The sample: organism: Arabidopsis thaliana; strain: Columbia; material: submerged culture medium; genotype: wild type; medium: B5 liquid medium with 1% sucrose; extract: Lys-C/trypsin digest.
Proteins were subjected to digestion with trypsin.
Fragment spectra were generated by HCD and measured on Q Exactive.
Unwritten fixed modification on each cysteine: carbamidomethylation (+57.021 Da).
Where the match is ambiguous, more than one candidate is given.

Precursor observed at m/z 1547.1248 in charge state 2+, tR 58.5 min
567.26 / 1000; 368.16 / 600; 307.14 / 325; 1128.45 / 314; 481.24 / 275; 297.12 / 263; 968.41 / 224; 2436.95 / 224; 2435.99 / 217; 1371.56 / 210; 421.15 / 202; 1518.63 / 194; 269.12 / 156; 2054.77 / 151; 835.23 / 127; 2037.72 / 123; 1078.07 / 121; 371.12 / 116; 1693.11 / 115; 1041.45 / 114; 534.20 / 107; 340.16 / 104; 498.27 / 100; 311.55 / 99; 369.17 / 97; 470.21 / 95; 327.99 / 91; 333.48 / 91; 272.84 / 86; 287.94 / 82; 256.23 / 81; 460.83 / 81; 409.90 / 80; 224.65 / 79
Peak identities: 269.12 int PNG, 297.12 b(4)-17, 307.14 y(2), 368.16 b(5)-17, 421.15 int PYC, 470.21 y(3), 481.24 b(6)-17, 498.27 b(6), 567.26 y(4), 968.41 y(8), 1128.45 y(9), 1371.56 y(11), 1518.63 y(12), 2037.72 y(16)-17, 2054.77 y(16), 2435.99 y(20)
Proposed peptides:
#1 QAGGALCPNGLCCSEFGWCGNTEPYCK [0.90]
Mods: only the fixed ones | Formula: C128H189N37O43S5 | Precursor mass error: +0.2 ppm | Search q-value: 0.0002